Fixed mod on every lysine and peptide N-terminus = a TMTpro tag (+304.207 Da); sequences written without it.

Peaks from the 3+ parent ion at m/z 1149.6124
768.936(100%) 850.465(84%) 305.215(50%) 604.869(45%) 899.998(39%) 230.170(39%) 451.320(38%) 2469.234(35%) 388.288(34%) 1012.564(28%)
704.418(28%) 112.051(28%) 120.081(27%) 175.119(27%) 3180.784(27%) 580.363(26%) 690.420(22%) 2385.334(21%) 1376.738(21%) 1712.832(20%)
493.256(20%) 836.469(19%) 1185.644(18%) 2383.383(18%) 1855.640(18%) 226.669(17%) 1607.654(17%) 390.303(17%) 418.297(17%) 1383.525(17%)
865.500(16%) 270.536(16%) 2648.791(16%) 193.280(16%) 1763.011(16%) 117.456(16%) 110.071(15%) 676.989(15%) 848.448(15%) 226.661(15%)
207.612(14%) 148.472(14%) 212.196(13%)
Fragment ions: [(120.08, "immonium F"), (305.22, "whole tag"), (390.30, "a1"), (418.30, "b1"), (451.32, "y1"), (580.36, "y2"), (604.87, "b5^2+"), (704.42, "b8^2+"), (768.94, "b9^2+"), (850.47, "b10^2+"), (865.50, "y5-64"), (900.00, "b11^2+"), (1012.56, "y6-64")]
First choice: IKWGDAGAEYVVESTGVFTTM[Oxidation]EK
Confidence in the match: high, 90%
PTMs: oxidation on M21
Formula: C137[13C]21H247N29[15N]6O47S
Calculated monoisotopic mass: 3445.8261 Da
Mass error: -3.1 ppm
Matched intensity: 46%
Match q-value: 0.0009
Species: Homo sapiens
Stretches of unproven order: K2-D5, A6-A8, V12-M21

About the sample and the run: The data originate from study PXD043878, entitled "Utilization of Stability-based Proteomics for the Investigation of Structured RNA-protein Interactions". In terms of species, the sample is from Homo sapiens. Sample details: strain: LNCaP; material: nuclear lysate. The protease used was trypsin. Setup: Orbitrap Exploris 480, HCD.